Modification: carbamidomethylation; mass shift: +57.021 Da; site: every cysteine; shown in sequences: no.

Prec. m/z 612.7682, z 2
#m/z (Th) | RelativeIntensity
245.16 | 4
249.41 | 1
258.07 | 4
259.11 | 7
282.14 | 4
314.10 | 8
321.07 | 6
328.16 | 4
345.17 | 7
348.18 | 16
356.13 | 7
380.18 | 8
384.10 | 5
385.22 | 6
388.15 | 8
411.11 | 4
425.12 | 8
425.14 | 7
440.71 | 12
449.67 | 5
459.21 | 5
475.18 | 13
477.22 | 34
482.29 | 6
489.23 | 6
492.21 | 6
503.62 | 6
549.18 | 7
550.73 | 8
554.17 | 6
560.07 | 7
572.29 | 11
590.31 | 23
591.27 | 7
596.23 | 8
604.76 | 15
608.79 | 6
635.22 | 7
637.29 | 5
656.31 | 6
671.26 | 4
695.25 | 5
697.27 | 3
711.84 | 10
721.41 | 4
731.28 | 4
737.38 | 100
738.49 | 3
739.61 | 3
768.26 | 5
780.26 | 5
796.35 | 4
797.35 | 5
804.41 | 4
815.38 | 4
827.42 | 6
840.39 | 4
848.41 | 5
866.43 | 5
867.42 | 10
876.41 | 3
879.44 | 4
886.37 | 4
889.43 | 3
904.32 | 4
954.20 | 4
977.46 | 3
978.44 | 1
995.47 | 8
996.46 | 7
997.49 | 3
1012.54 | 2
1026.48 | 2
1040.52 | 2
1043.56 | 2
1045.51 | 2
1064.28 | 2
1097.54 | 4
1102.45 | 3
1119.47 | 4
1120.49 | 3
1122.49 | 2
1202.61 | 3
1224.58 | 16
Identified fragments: {"y6+": 737.38, "y4+": 477.22, "y5+": 590.31, "y3+": 348.18, "y5-H2O+": 572.29, "y8+": 995.47, "b5+": 635.22, "y8-H2O++": 489.23, "y4-H2O+": 459.21, "y7+": 866.43, "y7-H2O+": 848.41, "b6-NH3+": 731.28, "y8-H2O+": 977.46, "y8-NH3+": 978.44}
Proposed sequence: DNEEFLESNK [99%]
Monoisotopic mass: 1223.5306 Da
Bond coverage: 6 of 9
From protein: Ceruloplasmin (Cp, Q61147)
Residues: 943-952
Precursor neutral mass: 1223.522 Da

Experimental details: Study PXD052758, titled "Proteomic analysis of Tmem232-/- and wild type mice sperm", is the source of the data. The sample originates from Mus musculus. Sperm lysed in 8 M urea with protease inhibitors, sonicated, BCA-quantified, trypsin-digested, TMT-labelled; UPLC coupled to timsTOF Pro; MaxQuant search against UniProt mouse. The protein sample was treated with trypsin for digestion. Acquisition instrument: timsTOF Pro. The software merged each recognised isotope cluster into one peak at charge 1.